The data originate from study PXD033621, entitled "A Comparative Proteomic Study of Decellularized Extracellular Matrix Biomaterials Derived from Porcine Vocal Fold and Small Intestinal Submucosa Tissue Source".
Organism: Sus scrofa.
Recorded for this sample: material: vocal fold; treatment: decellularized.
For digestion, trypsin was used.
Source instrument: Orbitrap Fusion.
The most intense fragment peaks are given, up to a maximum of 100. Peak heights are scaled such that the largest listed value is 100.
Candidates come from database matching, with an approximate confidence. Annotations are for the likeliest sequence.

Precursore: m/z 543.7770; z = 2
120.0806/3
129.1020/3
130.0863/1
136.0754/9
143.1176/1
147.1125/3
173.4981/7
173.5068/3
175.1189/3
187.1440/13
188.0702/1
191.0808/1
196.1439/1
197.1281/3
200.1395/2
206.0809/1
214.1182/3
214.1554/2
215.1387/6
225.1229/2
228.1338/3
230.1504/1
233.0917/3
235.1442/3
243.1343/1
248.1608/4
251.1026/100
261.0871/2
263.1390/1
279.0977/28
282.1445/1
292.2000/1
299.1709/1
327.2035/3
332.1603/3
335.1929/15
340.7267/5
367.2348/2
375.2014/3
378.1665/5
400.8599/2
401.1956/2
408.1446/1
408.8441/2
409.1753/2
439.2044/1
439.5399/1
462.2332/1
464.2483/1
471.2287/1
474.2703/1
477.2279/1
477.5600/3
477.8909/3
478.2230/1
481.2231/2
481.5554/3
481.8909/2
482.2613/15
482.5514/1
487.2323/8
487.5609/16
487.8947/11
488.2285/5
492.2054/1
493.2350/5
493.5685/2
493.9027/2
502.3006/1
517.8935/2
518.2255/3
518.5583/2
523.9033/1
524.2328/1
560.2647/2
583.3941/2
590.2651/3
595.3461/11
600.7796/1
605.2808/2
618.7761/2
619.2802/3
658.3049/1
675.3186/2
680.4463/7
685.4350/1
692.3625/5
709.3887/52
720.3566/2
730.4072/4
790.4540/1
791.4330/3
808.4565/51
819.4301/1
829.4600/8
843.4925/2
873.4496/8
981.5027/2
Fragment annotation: 251.1026 a2 | 709.3887 y6 | 808.4565 y7 | 279.0977 b2 | 482.2613 y4 | 335.1929 y3 | 595.3461 y5 | 136.0754 imm. Y | 692.3625 y6-17 | 378.1665 b3 | 248.1608 y2 | 120.0806 imm. F | 791.4330 y7-17 | 375.2014 NLF internal | 327.2035 VNL internal | 129.1020 y1-18 | 214.1182 VN internal | 228.1338 NL internal | 147.1125 y1 | 235.1442 YV-28 internal | 261.0871 b2-18 | 200.1395 NL-28 internal | 492.2054 b4 | 130.0863 y1-17 | 464.2483 y4-18 | 474.2703 VNLF internal | 263.1390 YV internal | 462.2332 NLFS internal | 790.4540 y7-18 | 230.1504 y2-18
Candidate: DYVNLFSTK, 99%
Modifications: none | Formula: C50H75N11O16 | Calculated monoisotopic mass: 1085.5393 Da | Error: +0.1 ppm | Matched intensity: 62% | Bond coverage: 7 of 8 | Precursor neutral mass: 1085.539 Da